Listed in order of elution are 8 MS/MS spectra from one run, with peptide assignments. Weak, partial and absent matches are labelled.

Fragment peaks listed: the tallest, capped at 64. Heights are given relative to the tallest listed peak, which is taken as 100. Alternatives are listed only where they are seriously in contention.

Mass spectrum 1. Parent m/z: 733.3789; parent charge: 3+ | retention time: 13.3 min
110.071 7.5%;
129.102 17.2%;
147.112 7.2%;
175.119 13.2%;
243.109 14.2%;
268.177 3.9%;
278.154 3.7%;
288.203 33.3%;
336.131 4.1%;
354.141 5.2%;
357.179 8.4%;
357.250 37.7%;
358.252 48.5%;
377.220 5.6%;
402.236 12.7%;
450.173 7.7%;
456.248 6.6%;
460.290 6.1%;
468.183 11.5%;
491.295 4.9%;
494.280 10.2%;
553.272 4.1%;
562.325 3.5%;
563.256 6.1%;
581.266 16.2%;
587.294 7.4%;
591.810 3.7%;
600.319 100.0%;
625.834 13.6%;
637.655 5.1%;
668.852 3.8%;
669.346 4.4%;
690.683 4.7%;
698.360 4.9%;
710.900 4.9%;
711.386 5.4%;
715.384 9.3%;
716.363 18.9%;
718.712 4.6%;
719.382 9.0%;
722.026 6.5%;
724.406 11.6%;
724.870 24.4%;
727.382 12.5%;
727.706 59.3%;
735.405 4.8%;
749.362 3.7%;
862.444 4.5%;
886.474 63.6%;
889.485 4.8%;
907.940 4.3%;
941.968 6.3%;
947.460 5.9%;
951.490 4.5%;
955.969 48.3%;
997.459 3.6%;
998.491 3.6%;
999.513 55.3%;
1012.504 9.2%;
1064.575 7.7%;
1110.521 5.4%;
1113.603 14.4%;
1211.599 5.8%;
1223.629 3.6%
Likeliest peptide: KRVSQMTRPDHISNMEIR
Posterior probability: 0.90
Other possibilities: -
Share of listed intensity explained: 44%; Species: Akkermansia muciniphila
Labelled peaks:
110.071 7.5% = imm H;
129.102 17.2% = none;
147.112 7.2% = none;
175.119 13.2% = y1;
243.109 14.2% = none;
268.177 3.9% = b2-17;
278.154 3.7% = none;
288.203 33.3% = y2;
336.131 4.1% = none;
354.141 5.2% = none;
357.179 8.4% = none;
357.250 37.7% = none;
358.252 48.5% = none;
377.220 5.6% = none;
402.236 12.7% = none;
450.173 7.7% = none;
456.248 6.6% = none;
460.290 6.1% = none;
468.183 11.5% = none;
491.295 4.9% = none;
494.280 10.2% = b8^2+;
553.272 4.1% = none;
562.325 3.5% = none;
563.256 6.1% = none;
581.266 16.2% = none;
587.294 7.4% = none;
591.810 3.7% = b10-17^2+;
600.319 100.0% = b10^2+;
625.834 13.6% = none;
637.655 5.1% = none;
668.852 3.8% = b11^2+;
669.346 4.4% = none;
690.683 4.7% = y17^3+;
698.360 4.9% = none;
710.900 4.9% = none;
711.386 5.4% = none;
715.384 9.3% = none;
716.363 18.9% = none;
718.712 4.6% = none;
719.382 9.0% = none;
722.026 6.5% = none;
724.406 11.6% = none;
724.870 24.4% = none;
727.382 12.5% = precursor-18^3+;
727.706 59.3% = precursor-17^3+;
735.405 4.8% = none;
749.362 3.7% = y6;
862.444 4.5% = y7;
886.474 63.6% = none;
889.485 4.8% = none;
907.940 4.3% = y15^2+;
941.968 6.3% = none;
947.460 5.9% = b16-17^2+;
951.490 4.5% = none;
955.969 48.3% = b16^2+;
997.459 3.6% = none;
998.491 3.6% = none;
999.513 55.3% = y8;
1012.504 9.2% = b17^2+;
1064.575 7.7% = none;
1110.521 5.4% = none;
1113.603 14.4% = none;
1211.599 5.8% = none;
1223.629 3.6% = none
Looks chimeric with: ESHNLPTTGQLNR [z=2] - b3 = 354.141 | b4 = 468.183 | b5 = 581.266 | y8 = 886.474 | y10 = 1113.603

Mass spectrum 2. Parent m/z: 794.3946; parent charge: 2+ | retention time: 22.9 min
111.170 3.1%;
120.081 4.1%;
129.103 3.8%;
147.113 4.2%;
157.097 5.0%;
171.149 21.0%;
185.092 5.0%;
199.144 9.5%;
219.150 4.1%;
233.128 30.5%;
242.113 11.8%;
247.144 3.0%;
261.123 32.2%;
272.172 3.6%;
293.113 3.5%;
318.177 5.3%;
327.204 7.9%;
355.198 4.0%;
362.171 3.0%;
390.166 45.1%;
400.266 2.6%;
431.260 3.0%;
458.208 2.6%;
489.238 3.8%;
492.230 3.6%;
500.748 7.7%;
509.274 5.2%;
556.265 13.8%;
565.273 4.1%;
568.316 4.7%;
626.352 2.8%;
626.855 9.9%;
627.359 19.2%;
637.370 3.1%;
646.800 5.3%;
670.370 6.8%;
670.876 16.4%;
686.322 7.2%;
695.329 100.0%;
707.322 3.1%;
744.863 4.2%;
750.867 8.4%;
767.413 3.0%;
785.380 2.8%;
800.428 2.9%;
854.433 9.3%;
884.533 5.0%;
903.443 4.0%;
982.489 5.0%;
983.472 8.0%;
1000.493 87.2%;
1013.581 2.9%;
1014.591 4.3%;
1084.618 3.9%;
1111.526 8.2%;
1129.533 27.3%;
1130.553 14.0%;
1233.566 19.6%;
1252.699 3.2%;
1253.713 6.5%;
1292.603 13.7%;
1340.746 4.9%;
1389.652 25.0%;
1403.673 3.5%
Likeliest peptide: VVPYEPCYKNTFK
Posterior probability: 0.99
Other possibilities: -
Share of listed intensity explained: 70%; Species: Akkermansia muciniphila
Labelled peaks:
111.170 3.1% = none;
120.081 4.1% = imm F;
129.103 3.8% = y1-18;
147.113 4.2% = y1;
157.097 5.0% = none;
171.149 21.0% = a2;
185.092 5.0% = none;
199.144 9.5% = b2;
219.150 4.1% = none;
233.128 30.5% = PY-28 internal;
242.113 11.8% = none;
247.144 3.0% = none;
261.123 32.2% = PY internal;
272.172 3.6% = none;
293.113 3.5% = YE internal;
318.177 5.3% = none;
327.204 7.9% = none;
355.198 4.0% = none;
362.171 3.0% = none;
390.166 45.1% = PYE internal;
400.266 2.6% = none;
431.260 3.0% = none;
458.208 2.6% = none;
489.238 3.8% = VPYE internal;
492.230 3.6% = y8-17^2+;
500.748 7.7% = y8^2+;
509.274 5.2% = y4;
556.265 13.8% = y9-18^2+;
565.273 4.1% = y9^2+;
568.316 4.7% = none;
626.352 2.8% = none;
626.855 9.9% = none;
627.359 19.2% = none;
637.370 3.1% = y5;
646.800 5.3% = y10^2+;
670.370 6.8% = none;
670.876 16.4% = none;
686.322 7.2% = y11-18^2+;
695.329 100.0% = y11^2+;
707.322 3.1% = PCYKNT internal;
744.863 4.2% = y12^2+;
750.867 8.4% = none;
767.413 3.0% = none;
785.380 2.8% = precursor-18^2+;
800.428 2.9% = y6;
854.433 9.3% = none;
884.533 5.0% = none;
903.443 4.0% = y7;
982.489 5.0% = y8-18;
983.472 8.0% = y8-17;
1000.493 87.2% = y8;
1013.581 2.9% = none;
1014.591 4.3% = none;
1084.618 3.9% = none;
1111.526 8.2% = y9-18;
1129.533 27.3% = y9;
1130.553 14.0% = none;
1233.566 19.6% = none;
1252.699 3.2% = none;
1253.713 6.5% = none;
1292.603 13.7% = y10;
1340.746 4.9% = none;
1389.652 25.0% = y11;
1403.673 3.5% = none
Looks chimeric with: SPGICFESAQHLNGK [z=2] - b2 = 185.092 | b3 = 242.113 | y3 = 318.177 | b4 = 355.198 | y4 = 431.260 | b5 = 458.208 | y7 = 767.413 | y10 = 1130.553 | y11 = 1233.566 | y13 = 1403.673

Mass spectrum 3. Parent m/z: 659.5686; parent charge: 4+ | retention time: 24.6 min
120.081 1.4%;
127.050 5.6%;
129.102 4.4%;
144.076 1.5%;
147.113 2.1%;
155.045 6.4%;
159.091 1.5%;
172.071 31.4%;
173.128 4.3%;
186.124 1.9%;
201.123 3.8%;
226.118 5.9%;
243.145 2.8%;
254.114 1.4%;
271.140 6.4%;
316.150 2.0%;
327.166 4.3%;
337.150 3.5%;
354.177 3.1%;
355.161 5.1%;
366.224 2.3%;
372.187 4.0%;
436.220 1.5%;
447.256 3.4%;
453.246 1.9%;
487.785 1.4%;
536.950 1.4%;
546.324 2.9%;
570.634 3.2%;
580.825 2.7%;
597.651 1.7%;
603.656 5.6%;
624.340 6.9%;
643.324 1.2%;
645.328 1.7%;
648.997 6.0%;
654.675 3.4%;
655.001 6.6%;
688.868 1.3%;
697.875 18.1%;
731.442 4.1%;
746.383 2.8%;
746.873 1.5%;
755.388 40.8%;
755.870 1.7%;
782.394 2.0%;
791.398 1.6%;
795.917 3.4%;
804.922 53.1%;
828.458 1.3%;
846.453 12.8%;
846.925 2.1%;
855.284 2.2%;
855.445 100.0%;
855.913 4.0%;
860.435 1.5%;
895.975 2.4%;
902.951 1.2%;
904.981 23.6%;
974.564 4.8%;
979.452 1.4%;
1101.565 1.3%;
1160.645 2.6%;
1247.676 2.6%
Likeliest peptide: HWHGAQNPQFFKSYGMMDGIKR
Posterior probability: 0.60
Other possibilities: MEKATVHGAIEFSSQGGNMNSIQAK (confidence 0.10)
Labelled peaks (best match):
120.081 1.4% = imm F;
127.050 5.6% = none;
129.102 4.4% = none;
144.076 1.5% = none;
147.113 2.1% = none;
155.045 6.4% = none;
159.091 1.5% = imm W;
172.071 31.4% = none;
173.128 4.3% = none;
186.124 1.9% = none;
201.123 3.8% = none;
226.118 5.9% = none;
243.145 2.8% = none;
254.114 1.4% = none;
271.140 6.4% = none;
316.150 2.0% = none;
327.166 4.3% = none;
337.150 3.5% = none;
354.177 3.1% = none;
355.161 5.1% = none;
366.224 2.3% = none;
372.187 4.0% = none;
436.220 1.5% = none;
447.256 3.4% = none;
453.246 1.9% = none;
487.785 1.4% = none;
536.950 1.4% = none;
546.324 2.9% = none;
570.634 3.2% = none;
580.825 2.7% = none;
597.651 1.7% = none;
603.656 5.6% = none;
624.340 6.9% = none;
643.324 1.2% = y11^2+;
645.328 1.7% = none;
648.997 6.0% = none;
654.675 3.4% = none;
655.001 6.6% = none;
688.868 1.3% = none;
697.875 18.1% = none;
731.442 4.1% = none;
746.383 2.8% = none;
746.873 1.5% = none;
755.388 40.8% = none;
755.870 1.7% = none;
782.394 2.0% = none;
791.398 1.6% = none;
795.917 3.4% = none;
804.922 53.1% = none;
828.458 1.3% = none;
846.453 12.8% = none;
846.925 2.1% = none;
855.284 2.2% = none;
855.445 100.0% = none;
855.913 4.0% = b14-18^2+;
860.435 1.5% = none;
895.975 2.4% = none;
902.951 1.2% = y15^2+;
904.981 23.6% = none;
974.564 4.8% = none;
979.452 1.4% = none;
1101.565 1.3% = none;
1160.645 2.6% = none;
1247.676 2.6% = none

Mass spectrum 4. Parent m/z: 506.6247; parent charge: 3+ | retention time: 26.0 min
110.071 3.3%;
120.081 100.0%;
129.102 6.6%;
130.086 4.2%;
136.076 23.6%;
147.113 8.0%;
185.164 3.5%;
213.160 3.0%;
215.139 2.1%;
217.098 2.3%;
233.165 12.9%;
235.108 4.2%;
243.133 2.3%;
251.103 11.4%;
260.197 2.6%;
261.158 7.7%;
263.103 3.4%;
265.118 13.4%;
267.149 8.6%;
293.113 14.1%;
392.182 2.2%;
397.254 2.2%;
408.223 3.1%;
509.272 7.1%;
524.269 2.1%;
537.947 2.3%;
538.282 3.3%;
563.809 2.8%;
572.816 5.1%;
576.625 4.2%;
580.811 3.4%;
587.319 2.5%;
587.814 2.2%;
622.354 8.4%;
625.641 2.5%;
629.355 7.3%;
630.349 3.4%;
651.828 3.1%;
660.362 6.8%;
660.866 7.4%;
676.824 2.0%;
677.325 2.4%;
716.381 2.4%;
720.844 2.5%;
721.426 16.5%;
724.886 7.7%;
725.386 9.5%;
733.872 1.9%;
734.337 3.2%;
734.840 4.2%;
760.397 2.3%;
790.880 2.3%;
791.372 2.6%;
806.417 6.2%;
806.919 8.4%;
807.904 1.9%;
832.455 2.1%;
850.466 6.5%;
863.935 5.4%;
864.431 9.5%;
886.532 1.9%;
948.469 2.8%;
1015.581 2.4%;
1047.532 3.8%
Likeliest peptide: FLIEEGQDKVLVK
Posterior probability: 0.90
Other possibilities: -
Share of listed intensity explained: 37%; Species: Akkermansia muciniphila
Labelled peaks:
110.071 3.3% = none;
120.081 100.0% = imm F;
129.102 6.6% = y1-18;
130.086 4.2% = y1-17;
136.076 23.6% = none;
147.113 8.0% = y1;
185.164 3.5% = none;
213.160 3.0% = none;
215.139 2.1% = none;
217.098 2.3% = none;
233.165 12.9% = a2;
235.108 4.2% = none;
243.133 2.3% = none;
251.103 11.4% = none;
260.197 2.6% = none;
261.158 7.7% = b2;
263.103 3.4% = none;
265.118 13.4% = none;
267.149 8.6% = none;
293.113 14.1% = none;
392.182 2.2% = none;
397.254 2.2% = none;
408.223 3.1% = none;
509.272 7.1% = none;
524.269 2.1% = none;
537.947 2.3% = none;
538.282 3.3% = none;
563.809 2.8% = y10-18^2+;
572.816 5.1% = y10^2+;
576.625 4.2% = none;
580.811 3.4% = none;
587.319 2.5% = none;
587.814 2.2% = none;
622.354 8.4% = none;
625.641 2.5% = none;
629.355 7.3% = y11^2+;
630.349 3.4% = none;
651.828 3.1% = none;
660.362 6.8% = none;
660.866 7.4% = none;
676.824 2.0% = none;
677.325 2.4% = none;
716.381 2.4% = none;
720.844 2.5% = none;
721.426 16.5% = none;
724.886 7.7% = none;
725.386 9.5% = none;
733.872 1.9% = none;
734.337 3.2% = none;
734.840 4.2% = none;
760.397 2.3% = none;
790.880 2.3% = none;
791.372 2.6% = none;
806.417 6.2% = none;
806.919 8.4% = none;
807.904 1.9% = none;
832.455 2.1% = none;
850.466 6.5% = none;
863.935 5.4% = none;
864.431 9.5% = none;
886.532 1.9% = y8;
948.469 2.8% = none;
1015.581 2.4% = y9;
1047.532 3.8% = none
Looks chimeric with: YEVLTFNK [z=2] - b2 = 293.113 | b3 = 392.182 | y3 = 408.223 | y4 = 509.272 | y5 = 622.354 | y6 = 721.426 | y7 = 850.466

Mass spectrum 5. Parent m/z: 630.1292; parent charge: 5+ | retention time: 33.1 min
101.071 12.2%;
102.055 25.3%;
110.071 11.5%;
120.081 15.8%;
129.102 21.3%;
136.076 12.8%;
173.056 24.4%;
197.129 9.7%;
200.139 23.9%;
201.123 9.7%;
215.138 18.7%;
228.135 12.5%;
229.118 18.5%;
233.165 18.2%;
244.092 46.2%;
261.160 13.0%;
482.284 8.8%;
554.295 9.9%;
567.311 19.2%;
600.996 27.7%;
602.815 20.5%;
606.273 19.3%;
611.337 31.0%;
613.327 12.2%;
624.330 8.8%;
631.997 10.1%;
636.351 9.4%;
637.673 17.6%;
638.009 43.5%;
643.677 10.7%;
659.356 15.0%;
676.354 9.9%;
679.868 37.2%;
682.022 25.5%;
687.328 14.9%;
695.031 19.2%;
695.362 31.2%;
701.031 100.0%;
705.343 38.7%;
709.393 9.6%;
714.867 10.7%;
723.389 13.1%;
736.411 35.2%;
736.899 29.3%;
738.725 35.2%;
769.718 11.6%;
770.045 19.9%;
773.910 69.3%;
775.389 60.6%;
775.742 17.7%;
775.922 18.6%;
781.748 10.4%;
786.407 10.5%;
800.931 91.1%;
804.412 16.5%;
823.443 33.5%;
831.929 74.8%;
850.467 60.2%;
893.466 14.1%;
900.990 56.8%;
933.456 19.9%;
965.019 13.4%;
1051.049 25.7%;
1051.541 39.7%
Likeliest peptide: LFESEVVEIGDQTVEIHGIAREAGYRTK
Posterior probability: 0.99
Other possibilities: -
Share of listed intensity explained: 57%; Species: Akkermansia muciniphila
Labelled peaks:
101.071 12.2% = imm Q;
102.055 25.3% = imm E;
110.071 11.5% = imm H;
120.081 15.8% = imm F;
129.102 21.3% = y1-18;
136.076 12.8% = imm Y;
173.056 24.4% = GD internal;
197.129 9.7% = none;
200.139 23.9% = none;
201.123 9.7% = TV internal;
215.138 18.7% = none;
228.135 12.5% = none;
229.118 18.5% = EV internal;
233.165 18.2% = a2;
244.092 46.2% = DQ internal;
261.160 13.0% = b2;
482.284 8.8% = none;
554.295 9.9% = none;
567.311 19.2% = y15^3+;
600.996 27.7% = y16^3+;
602.815 20.5% = none;
606.273 19.3% = b5;
611.337 31.0% = y11^2+;
613.327 12.2% = none;
624.330 8.8% = none;
631.997 10.1% = none;
636.351 9.4% = none;
637.673 17.6% = none;
638.009 43.5% = none;
643.677 10.7% = y17^3+;
659.356 15.0% = none;
676.354 9.9% = none;
679.868 37.2% = y12^2+;
682.022 25.5% = y18^3+;
687.328 14.9% = b6-18;
695.031 19.2% = none;
695.362 31.2% = none;
701.031 100.0% = y19^3+;
705.343 38.7% = b6;
709.393 9.6% = none;
714.867 10.7% = none;
723.389 13.1% = none;
736.411 35.2% = y13^2+;
736.899 29.3% = none;
738.725 35.2% = y20^3+;
769.718 11.6% = none;
770.045 19.9% = none;
773.910 69.3% = none;
775.389 60.6% = none;
775.742 17.7% = none;
775.922 18.6% = none;
781.748 10.4% = y21^3+;
786.407 10.5% = b7-18;
800.931 91.1% = y14^2+;
804.412 16.5% = b7;
823.443 33.5% = none;
831.929 74.8% = none;
850.467 60.2% = y15^2+;
893.466 14.1% = none;
900.990 56.8% = y16^2+;
933.456 19.9% = b8;
965.019 13.4% = y17^2+;
1051.049 25.7% = y19^2+;
1051.541 39.7% = none

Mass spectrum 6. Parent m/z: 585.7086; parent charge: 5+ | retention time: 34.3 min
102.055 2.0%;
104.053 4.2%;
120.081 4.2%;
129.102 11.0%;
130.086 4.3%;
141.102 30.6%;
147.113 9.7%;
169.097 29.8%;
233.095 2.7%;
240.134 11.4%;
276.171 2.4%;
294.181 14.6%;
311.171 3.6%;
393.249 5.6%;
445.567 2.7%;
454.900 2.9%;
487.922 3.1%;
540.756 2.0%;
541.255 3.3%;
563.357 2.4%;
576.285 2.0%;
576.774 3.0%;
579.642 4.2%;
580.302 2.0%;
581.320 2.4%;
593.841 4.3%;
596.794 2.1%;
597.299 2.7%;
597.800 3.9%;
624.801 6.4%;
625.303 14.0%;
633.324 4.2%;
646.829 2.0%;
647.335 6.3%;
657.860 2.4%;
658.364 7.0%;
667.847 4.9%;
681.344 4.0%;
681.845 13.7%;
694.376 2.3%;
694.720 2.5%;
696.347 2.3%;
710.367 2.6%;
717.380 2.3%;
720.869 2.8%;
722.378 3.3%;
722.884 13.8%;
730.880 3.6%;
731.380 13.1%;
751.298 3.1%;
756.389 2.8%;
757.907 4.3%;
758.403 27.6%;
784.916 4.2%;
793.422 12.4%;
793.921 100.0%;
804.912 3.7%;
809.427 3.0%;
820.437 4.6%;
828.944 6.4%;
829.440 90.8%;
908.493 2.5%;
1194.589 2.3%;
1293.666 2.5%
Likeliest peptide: MEEVEIIGIKDTQKTAVTDIEMFRK
Posterior probability: 0.60
Other possibilities: -
Labelled peaks:
102.055 2.0% = imm E;
104.053 4.2% = imm M;
120.081 4.2% = imm F;
129.102 11.0% = y1-18;
130.086 4.3% = y1-17;
141.102 30.6% = none;
147.113 9.7% = y1;
169.097 29.8% = none;
233.095 2.7% = a2;
240.134 11.4% = none;
276.171 2.4% = none;
294.181 14.6% = none;
311.171 3.6% = none;
393.249 5.6% = none;
445.567 2.7% = none;
454.900 2.9% = none;
487.922 3.1% = none;
540.756 2.0% = none;
541.255 3.3% = none;
563.357 2.4% = none;
576.285 2.0% = none;
576.774 3.0% = none;
579.642 4.2% = none;
580.302 2.0% = none;
581.320 2.4% = y4;
593.841 4.3% = none;
596.794 2.1% = y10-17^2+;
597.299 2.7% = y10-17^2+ isotope;
597.800 3.9% = y10-17^2+ 2nd isotope;
624.801 6.4% = none;
625.303 14.0% = none;
633.324 4.2% = none;
646.829 2.0% = y11-18^2+;
647.335 6.3% = y11-17^2+;
657.860 2.4% = none;
658.364 7.0% = none;
667.847 4.9% = none;
681.344 4.0% = none;
681.845 13.7% = none;
694.376 2.3% = y18^3+;
694.720 2.5% = none;
696.347 2.3% = none;
710.367 2.6% = y5;
717.380 2.3% = none;
720.869 2.8% = none;
722.378 3.3% = none;
722.884 13.8% = none;
730.880 3.6% = none;
731.380 13.1% = none;
751.298 3.1% = none;
756.389 2.8% = none;
757.907 4.3% = none;
758.403 27.6% = none;
784.916 4.2% = none;
793.422 12.4% = none;
793.921 100.0% = none;
804.912 3.7% = none;
809.427 3.0% = none;
820.437 4.6% = none;
828.944 6.4% = none;
829.440 90.8% = none;
908.493 2.5% = none;
1194.589 2.3% = none;
1293.666 2.5% = y11-17

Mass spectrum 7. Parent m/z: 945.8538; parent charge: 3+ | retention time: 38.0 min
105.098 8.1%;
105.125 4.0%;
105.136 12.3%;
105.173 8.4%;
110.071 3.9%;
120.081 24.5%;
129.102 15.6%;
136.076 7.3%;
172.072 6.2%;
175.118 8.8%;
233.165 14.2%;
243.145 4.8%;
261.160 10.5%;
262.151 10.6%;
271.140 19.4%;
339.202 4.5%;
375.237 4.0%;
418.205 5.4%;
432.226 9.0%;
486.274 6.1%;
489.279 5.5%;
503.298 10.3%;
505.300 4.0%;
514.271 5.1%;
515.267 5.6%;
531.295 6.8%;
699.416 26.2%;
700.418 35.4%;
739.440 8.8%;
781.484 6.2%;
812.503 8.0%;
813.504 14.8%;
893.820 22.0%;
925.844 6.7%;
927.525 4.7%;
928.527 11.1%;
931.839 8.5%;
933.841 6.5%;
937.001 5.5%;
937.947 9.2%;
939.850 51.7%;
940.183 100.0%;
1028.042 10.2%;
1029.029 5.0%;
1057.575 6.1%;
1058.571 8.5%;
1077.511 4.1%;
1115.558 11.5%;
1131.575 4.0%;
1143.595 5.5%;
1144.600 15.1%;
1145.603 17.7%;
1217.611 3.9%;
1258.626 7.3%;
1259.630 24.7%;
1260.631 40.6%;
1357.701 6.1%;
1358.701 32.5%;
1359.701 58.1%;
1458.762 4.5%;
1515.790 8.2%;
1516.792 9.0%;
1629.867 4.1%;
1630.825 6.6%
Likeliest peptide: FMAVVARPEEIDRVLVNDLHRLSR
Posterior probability: 0.60
Other possibilities: -
Labelled peaks:
105.098 8.1% = none;
105.125 4.0% = none;
105.136 12.3% = none;
105.173 8.4% = none;
110.071 3.9% = imm H;
120.081 24.5% = imm F;
129.102 15.6% = none;
136.076 7.3% = none;
172.072 6.2% = none;
175.118 8.8% = y1;
233.165 14.2% = none;
243.145 4.8% = none;
261.160 10.5% = none;
262.151 10.6% = y2;
271.140 19.4% = none;
339.202 4.5% = none;
375.237 4.0% = y3;
418.205 5.4% = none;
432.226 9.0% = none;
486.274 6.1% = none;
489.279 5.5% = none;
503.298 10.3% = none;
505.300 4.0% = none;
514.271 5.1% = none;
515.267 5.6% = none;
531.295 6.8% = none;
699.416 26.2% = none;
700.418 35.4% = none;
739.440 8.8% = y12^2+;
781.484 6.2% = y6;
812.503 8.0% = none;
813.504 14.8% = none;
893.820 22.0% = none;
925.844 6.7% = none;
927.525 4.7% = none;
928.527 11.1% = none;
931.839 8.5% = none;
933.841 6.5% = none;
937.001 5.5% = none;
937.947 9.2% = none;
939.850 51.7% = precursor-18^3+;
940.183 100.0% = precursor-17^3+;
1028.042 10.2% = b18^2+;
1029.029 5.0% = none;
1057.575 6.1% = none;
1058.571 8.5% = none;
1077.511 4.1% = none;
1115.558 11.5% = none;
1131.575 4.0% = none;
1143.595 5.5% = none;
1144.600 15.1% = b20-17^2+;
1145.603 17.7% = none;
1217.611 3.9% = none;
1258.626 7.3% = none;
1259.630 24.7% = none;
1260.631 40.6% = none;
1357.701 6.1% = none;
1358.701 32.5% = b12;
1359.701 58.1% = none;
1458.762 4.5% = none;
1515.790 8.2% = none;
1516.792 9.0% = none;
1629.867 4.1% = none;
1630.825 6.6% = none
Looks chimeric with: FLNGVVDSEDLPLNISR [z=2] - b2 = 261.160 | b4 = 432.226 | y4 = 489.279 | b5 = 531.295 | y6 = 699.416 | y7 = 812.503 | y8 = 927.525 | y11 = 1258.626 | y12 = 1357.701

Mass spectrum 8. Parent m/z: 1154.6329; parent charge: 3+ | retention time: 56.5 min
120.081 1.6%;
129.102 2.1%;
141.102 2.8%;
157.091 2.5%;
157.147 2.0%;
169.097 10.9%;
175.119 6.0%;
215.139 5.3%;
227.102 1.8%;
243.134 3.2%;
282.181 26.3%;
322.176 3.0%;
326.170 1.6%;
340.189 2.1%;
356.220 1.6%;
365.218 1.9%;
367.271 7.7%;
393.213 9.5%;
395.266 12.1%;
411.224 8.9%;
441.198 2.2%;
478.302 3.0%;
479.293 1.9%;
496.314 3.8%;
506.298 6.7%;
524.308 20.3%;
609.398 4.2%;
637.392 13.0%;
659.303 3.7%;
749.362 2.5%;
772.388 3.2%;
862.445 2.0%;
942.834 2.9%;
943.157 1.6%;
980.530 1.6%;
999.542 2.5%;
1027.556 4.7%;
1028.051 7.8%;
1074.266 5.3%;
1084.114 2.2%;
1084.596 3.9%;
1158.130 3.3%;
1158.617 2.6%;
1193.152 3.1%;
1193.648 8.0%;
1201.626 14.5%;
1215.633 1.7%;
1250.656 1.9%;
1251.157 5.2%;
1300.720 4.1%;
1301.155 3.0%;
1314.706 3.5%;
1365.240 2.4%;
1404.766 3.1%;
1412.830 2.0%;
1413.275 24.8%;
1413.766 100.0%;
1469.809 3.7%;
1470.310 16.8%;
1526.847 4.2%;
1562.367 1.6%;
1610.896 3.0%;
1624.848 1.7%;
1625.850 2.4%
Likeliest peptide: ELPALLPEVDAFIGPDQITKLPEIITQVMDR
Posterior probability: 0.90
Other possibilities: -
Share of listed intensity explained: 46%; Species: Akkermansia muciniphila
Labelled peaks:
120.081 1.6% = imm F;
129.102 2.1% = none;
141.102 2.8% = none;
157.091 2.5% = none;
157.147 2.0% = none;
169.097 10.9% = none;
175.119 6.0% = y1;
215.139 5.3% = a2;
227.102 1.8% = none;
243.134 3.2% = b2;
282.181 26.3% = LPA internal;
322.176 3.0% = b3-18;
326.170 1.6% = PEV internal;
340.189 2.1% = b3;
356.220 1.6% = EII internal;
365.218 1.9% = none;
367.271 7.7% = none;
393.213 9.5% = b4-18;
395.266 12.1% = LPAL internal;
411.224 8.9% = b4;
441.198 2.2% = PEVD internal;
478.302 3.0% = none;
479.293 1.9% = none;
496.314 3.8% = a5;
506.298 6.7% = b5-18;
524.308 20.3% = b5;
609.398 4.2% = a6;
637.392 13.0% = b6;
659.303 3.7% = PEVDAF internal;
749.362 2.5% = y6;
772.388 3.2% = none;
862.445 2.0% = y7;
942.834 2.9% = none;
943.157 1.6% = none;
980.530 1.6% = none;
999.542 2.5% = none;
1027.556 4.7% = y18^2+;
1028.051 7.8% = y18^2+ isotope;
1074.266 5.3% = none;
1084.114 2.2% = none;
1084.596 3.9% = none;
1158.130 3.3% = none;
1158.617 2.6% = none;
1193.152 3.1% = y21^2+;
1193.648 8.0% = y21^2+ isotope;
1201.626 14.5% = y10;
1215.633 1.7% = none;
1250.656 1.9% = y22^2+;
1251.157 5.2% = y22^2+ isotope;
1300.720 4.1% = b24^2+;
1301.155 3.0% = none;
1314.706 3.5% = y11;
1365.240 2.4% = none;
1404.766 3.1% = none;
1412.830 2.0% = none;
1413.275 24.8% = none;
1413.766 100.0% = none;
1469.809 3.7% = none;
1470.310 16.8% = none;
1526.847 4.2% = y13-17;
1562.367 1.6% = none;
1610.896 3.0% = none;
1624.848 1.7% = none;
1625.850 2.4% = none

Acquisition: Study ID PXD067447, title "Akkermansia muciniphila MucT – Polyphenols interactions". Species sampled: Akkermansia muciniphila ATCC BAA-835. Sample conditions: strain: MucT (ATCC BAA-835); material: cells; medium: basal medium; treatment: vehicle control; time: 21 h. enzyme=trypsin. Peptides were fragmented with HCD and the spectra were recorded on Orbitrap Exploris 480.